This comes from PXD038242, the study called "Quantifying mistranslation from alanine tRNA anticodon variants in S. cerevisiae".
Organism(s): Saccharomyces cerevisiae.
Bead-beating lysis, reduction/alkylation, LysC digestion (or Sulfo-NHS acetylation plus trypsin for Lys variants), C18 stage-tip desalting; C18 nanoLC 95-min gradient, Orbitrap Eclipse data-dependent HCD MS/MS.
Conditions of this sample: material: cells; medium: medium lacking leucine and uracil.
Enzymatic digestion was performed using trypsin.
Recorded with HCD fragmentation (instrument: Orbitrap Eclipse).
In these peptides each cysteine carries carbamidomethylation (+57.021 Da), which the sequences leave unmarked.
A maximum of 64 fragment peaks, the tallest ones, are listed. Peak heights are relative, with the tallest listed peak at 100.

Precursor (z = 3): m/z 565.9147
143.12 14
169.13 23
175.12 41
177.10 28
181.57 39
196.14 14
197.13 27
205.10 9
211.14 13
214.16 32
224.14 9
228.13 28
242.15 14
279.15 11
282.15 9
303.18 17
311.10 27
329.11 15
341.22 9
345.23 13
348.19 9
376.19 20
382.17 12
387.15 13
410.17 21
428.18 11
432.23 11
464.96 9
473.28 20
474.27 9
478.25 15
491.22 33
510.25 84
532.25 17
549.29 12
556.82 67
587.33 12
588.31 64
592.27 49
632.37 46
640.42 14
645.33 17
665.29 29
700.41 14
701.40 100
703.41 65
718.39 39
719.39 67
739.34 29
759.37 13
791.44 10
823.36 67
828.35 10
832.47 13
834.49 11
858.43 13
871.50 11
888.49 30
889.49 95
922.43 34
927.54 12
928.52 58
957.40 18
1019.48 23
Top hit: DSPHEVYEFTDNSR
ID confidence: highly likely
Runners-up: nothing close
Modified residues: none
Formula: C72H102N20O28
Monoisotopic mass: 1694.7172 Da
Protein's organism: Saccharomyces cerevisiae
Peak identities:
143.12 14 unknown
169.13 23 unknown
175.12 41 y1
177.10 28 unknown
181.57 39 unknown
196.14 14 unknown
197.13 27 unknown
205.10 9 unknown
211.14 13 unknown
214.16 32 unknown
224.14 9 unknown
228.13 28 unknown
242.15 14 unknown
279.15 11 unknown
282.15 9 unknown
303.18 17 unknown
311.10 27 unknown
329.11 15 unknown
341.22 9 unknown
345.23 13 unknown
348.19 9 unknown
376.19 20 y3
382.17 12 unknown
387.15 13 unknown
410.17 21 unknown
428.18 11 unknown
432.23 11 unknown
464.96 9 unknown
473.28 20 unknown
474.27 9 unknown
478.25 15 unknown
491.22 33 y4
510.25 84 unknown
532.25 17 unknown
549.29 12 unknown
556.82 67 unknown
587.33 12 unknown
588.31 64 unknown
592.27 49 y5
632.37 46 unknown
640.42 14 unknown
645.33 17 unknown
665.29 29 b6
700.41 14 unknown
701.40 100 unknown
703.41 65 unknown
718.39 39 unknown
719.39 67 unknown
739.34 29 y6
759.37 13 unknown
791.44 10 unknown
823.36 67 unknown
828.35 10 b7
832.47 13 unknown
834.49 11 unknown
858.43 13 unknown
871.50 11 unknown
888.49 30 unknown
889.49 95 unknown
922.43 34 unknown
927.54 12 unknown
928.52 58 unknown
957.40 18 b8
1019.48 23 unknown